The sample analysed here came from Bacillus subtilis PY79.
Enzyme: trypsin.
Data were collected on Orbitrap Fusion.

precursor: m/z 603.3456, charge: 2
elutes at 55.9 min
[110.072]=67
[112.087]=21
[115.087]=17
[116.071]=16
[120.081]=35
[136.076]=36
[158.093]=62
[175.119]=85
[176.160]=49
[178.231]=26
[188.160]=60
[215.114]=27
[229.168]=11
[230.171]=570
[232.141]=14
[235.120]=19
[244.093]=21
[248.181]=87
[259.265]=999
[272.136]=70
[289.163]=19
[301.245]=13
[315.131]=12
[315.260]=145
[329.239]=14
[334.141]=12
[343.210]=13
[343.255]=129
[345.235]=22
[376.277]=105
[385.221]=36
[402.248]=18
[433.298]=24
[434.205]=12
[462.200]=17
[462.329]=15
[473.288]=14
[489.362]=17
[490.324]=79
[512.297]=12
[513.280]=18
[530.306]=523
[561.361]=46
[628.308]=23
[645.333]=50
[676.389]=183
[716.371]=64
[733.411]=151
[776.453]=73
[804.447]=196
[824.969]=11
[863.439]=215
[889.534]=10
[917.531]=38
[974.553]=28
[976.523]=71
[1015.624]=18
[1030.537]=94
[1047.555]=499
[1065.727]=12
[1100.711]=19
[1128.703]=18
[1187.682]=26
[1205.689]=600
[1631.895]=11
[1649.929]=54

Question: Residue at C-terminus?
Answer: Arginine [R].

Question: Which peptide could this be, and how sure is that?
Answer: [TMT6plex]-IFADGALGGR (near certain, 99%)

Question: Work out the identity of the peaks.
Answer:
- immonium R-NH3, 112.087
- immonium F, 120.081
- y1-NH3, 158.093
- y1, 175.119
- y2-NH3, 215.114
- cleaved tag, 230.171
- y2, 232.141
- internal ADG, 244.093
- y3-NH3, 272.136
- y3, 289.163
- internal ADGA, 315.131
- a1, 315.260
- internal FAD, 334.141
- b1, 343.255
- y4-NH3, 385.221
- y4, 402.248
- a2, 462.329
- y5, 473.288
- b2, 490.324
- y6-NH3, 513.280
- y6, 530.306
- b3, 561.361
- y7-NH3, 628.308
- y7, 645.333
- b4, 676.389
- y8, 716.371
- b5, 733.411
- a6, 776.453
- b6, 804.447
- y9, 863.439
- a7, 889.534
- b7, 917.531
- b8, 974.553
- p, 1205.689

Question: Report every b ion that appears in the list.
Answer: b1, b2, b3, b4, b5, b6, b7 and b8.